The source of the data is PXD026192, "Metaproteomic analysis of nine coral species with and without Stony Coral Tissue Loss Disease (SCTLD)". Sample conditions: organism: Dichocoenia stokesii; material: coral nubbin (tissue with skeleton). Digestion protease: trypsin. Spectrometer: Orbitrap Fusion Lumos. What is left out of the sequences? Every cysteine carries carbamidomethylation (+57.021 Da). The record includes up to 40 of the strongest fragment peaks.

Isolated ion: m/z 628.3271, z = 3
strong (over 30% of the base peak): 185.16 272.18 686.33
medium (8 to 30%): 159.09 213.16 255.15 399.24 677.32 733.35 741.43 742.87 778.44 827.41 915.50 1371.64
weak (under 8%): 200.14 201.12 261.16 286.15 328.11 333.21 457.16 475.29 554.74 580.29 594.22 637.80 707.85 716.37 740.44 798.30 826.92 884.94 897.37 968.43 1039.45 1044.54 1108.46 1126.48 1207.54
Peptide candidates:
  LVWIPDDEHGFVAASVK [0.99]
PTMs: none | Chemical formula: C88H131N21O25 | Calculated monoisotopic mass: 1881.9625 Da | Precursor error: -1.6 ppm | Bonds covered: 10 of 16 | Residues whose order the peaks leave open: L1-V2, G10-V12, S15-K17
Peak labels:
| m/z | ion |
|---|---|
| 159.09 | immonium W |
| 185.16 | a2 |
| 213.16 | b2 |
| 286.15 | int VW |
| 328.11 | int PDD |
| 333.21 | y3 |
| 399.24 | b3 |
| 457.16 | int PDDE |
| 475.29 | y5 |
| 580.29 | y11++ |
| 594.22 | int PDDEH |
| 637.80 | y12++ |
| 677.32 | y13-H2O++ |
| 686.33 | y13++ |
| 742.87 | y14++ |
| 778.44 | y8 |
| 915.50 | y9 |
| 1044.54 | y10 |
| 1371.64 | y13 |